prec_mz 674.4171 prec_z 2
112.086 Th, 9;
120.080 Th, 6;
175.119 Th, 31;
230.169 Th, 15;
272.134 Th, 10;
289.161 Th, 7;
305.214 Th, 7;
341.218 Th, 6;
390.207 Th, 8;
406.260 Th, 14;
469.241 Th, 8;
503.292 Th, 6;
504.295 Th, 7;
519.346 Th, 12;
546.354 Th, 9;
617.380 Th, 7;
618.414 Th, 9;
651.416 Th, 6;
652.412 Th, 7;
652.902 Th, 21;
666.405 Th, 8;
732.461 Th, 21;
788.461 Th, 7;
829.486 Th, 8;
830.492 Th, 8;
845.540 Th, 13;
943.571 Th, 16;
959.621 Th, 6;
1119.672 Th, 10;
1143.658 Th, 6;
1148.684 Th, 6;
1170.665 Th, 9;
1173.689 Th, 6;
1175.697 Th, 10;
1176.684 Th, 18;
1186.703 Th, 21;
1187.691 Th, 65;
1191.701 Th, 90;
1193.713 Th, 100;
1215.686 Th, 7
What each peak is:
* 175.12 = y1+ +R
* 289.16 = y2+ +N
* 390.21 = y3+ +T
* 503.29 = y4+ +L
* 829.49 = y7+ +VNI
* 406.26 = b1+ +[TMTpro]-T
* 519.35 = b2+ +I
* 618.41 = b3+ +V
* 732.46 = b4+ +N
* 845.54 = b5+ +I
* 272.13 = y2-NH3+
* 341.22 = int. NIL
* 112.09 = Imm-R-NH3
* 305.21 = intact tag
Candidates:
1. [TMTpro]-TIVNILTNR [confident, 99%]
Mods: a TMTpro tag on the N-terminus
Chemical formula: C53[13C]7H107N15[15N]2O17
Calculated mass: 1346.8206 Da
Mass error: -0.7 ppm
Backbone bonds with an ion: 8 of 8
Taxon: Homo sapiens

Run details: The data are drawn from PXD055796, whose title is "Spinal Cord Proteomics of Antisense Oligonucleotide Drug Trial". The sample analysed here came from Homo sapiens. Sample conditions: run type: fraction series; material: spinal cord tissue; extract: high-pH reversed-phase peptide fraction; fraction: 28. Enzyme: trypsin. Instrument: Orbitrap Astral, HCD.